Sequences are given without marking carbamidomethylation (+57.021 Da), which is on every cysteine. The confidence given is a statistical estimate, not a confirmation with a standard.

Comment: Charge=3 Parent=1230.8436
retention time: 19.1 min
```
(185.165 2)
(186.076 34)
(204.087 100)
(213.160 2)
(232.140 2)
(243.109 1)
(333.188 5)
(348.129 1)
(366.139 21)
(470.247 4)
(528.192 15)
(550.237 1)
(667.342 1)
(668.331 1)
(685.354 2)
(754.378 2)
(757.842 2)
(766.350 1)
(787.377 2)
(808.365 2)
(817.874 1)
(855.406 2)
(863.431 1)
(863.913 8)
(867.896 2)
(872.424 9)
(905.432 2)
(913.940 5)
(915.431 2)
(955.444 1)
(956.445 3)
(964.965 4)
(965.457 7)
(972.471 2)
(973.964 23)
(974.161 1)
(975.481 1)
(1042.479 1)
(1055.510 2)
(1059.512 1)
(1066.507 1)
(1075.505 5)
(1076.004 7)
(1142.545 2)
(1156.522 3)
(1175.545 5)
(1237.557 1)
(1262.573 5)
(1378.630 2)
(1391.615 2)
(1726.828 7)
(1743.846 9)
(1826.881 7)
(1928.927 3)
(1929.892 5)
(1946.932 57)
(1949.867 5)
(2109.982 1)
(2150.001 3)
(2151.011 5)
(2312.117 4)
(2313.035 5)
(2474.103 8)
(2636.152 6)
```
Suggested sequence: VLTNQESPYQN(HexNAc4Hex7)HTGR (90%)
Formula: C147H236N28O81
Error: -3.2 ppm
Intensity explained: 78%
Bonds covered: 6 of 14
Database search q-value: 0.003
Neutral mass: 3689.509 Da
Residues whose order the peaks leave open: V1-L2, T3-E6, P8-N11, G14-R15
Annotated peaks:
y2 232.140
y3 333.188
y4 470.247
y8 972.471
y9 1059.512
y13^2+ 766.350
b2 213.160
b6 685.354
y8-NH3 955.444
y9-NH3 1042.479
y13-NH3^2+ 757.842
b6-H2O 667.342
b6-NH3 668.331
b7-H2O 754.378
b10-H2O 1142.545
a2 185.165
oxonium HexNAc-H2O 186.076
oxonium HexNAc 204.087
oxonium HexHexNAc 366.139
oxonium Hex2HexNAc 528.192
Y0^2+ 872.424
Y1^2+ 973.964
Y2^2+ 1075.505
Y3^2+ 1156.522
Y4^2+ 1237.557
Y0 1743.846
Y1 1946.932
Y2 2150.001
Y4 2474.103
Y5 2636.152
internal-NQ 243.109
Y2^2+ iso1 1076.004
Y2 iso1 2151.011

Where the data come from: The protease here was trypsin. Which instrument and fragmentation? Q Exactive and HCD.